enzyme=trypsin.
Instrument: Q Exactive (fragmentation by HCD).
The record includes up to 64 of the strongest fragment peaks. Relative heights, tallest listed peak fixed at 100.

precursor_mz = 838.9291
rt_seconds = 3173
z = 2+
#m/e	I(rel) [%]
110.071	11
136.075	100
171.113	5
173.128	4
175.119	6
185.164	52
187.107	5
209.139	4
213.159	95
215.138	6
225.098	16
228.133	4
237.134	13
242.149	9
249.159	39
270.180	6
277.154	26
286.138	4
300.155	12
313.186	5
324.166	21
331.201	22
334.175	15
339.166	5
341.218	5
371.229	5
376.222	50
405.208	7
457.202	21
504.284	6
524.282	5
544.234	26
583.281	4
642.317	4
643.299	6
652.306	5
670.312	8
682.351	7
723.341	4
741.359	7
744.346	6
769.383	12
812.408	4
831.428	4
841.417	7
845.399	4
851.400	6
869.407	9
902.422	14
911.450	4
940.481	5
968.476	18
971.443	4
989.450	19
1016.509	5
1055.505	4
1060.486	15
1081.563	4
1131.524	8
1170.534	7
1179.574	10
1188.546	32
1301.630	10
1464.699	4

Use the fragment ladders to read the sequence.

The neutral mass calculated from the precursor m/z 838.9291 and charge 2+ is 1675.844 Da.

In the y series, reading runs from the C-terminus and begins at water plus a proton (19.018):
y ion 457.202: +438.184 = a gap (residues unknown)
y ion 544.234: +87.032 = S
y ion 643.299: +99.065 = V
y ion 744.346: +101.047 = T
y ion 845.399: +101.053 = T
y ion 902.422: +57.023 = G
y ion 989.450: +87.028 = S
y ion 1060.486: +71.036 = A
y ion 1131.524: +71.038 = A
y ion 1188.546: +57.022 = G
y ion 1301.630: +113.084 = L/I
y ion 1464.699: +163.069 = Y
Taking the last y ion from MH+ leaves 212.15 = a gap, perhaps L/I + V

b ions: N-terminus first, starting mass one proton (1.007):
b2 213.159: +212.152 = a gap, perhaps L/I + V
b3 376.222: +163.063 = Y

Sequence with mass gaps: (212.152 Da)YLGAASGTTVS(438.184 Da). Leu and Ile weigh the same, so both are written L.

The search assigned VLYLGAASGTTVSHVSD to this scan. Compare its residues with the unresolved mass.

VL accounts for the 212.152 gap (calc. 212.152).
HVSD accounts for the 438.184 gap (calc. 438.186).
Calculated mass 1675.842 Da; observed 1675.844 Da.

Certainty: confident, 99%
Fragment matches: 457.202 (y4+); 544.234 (y5+); 643.299 (y6+); 744.346 (y7+); 845.399 (y8+); 902.422 (y9+); 989.450 (y10+); 1060.486 (y11+); 1131.524 (y12+); 1188.546 (y13+); 1301.630 (y14+); 1464.699 (y15+); 213.159 (b2+); 376.222 (b3+); 971.443 (y10-H2O+); 1170.534 (y13-H2O+); 642.317 (y14-H2O++); 185.164 (a2+); 171.113 (internal LG); 187.107 (internal VS); 209.139 (internal HV-CO); 225.098 (internal SH); 237.134 (internal HV); 242.149 (internal LGA); 249.159 (internal LY-CO); 277.154 (internal LY); 313.186 (internal LGAA); 324.166 (internal VSH); 334.175 (internal YLG); 110.071 (imm(H)); 136.075 (imm(Y))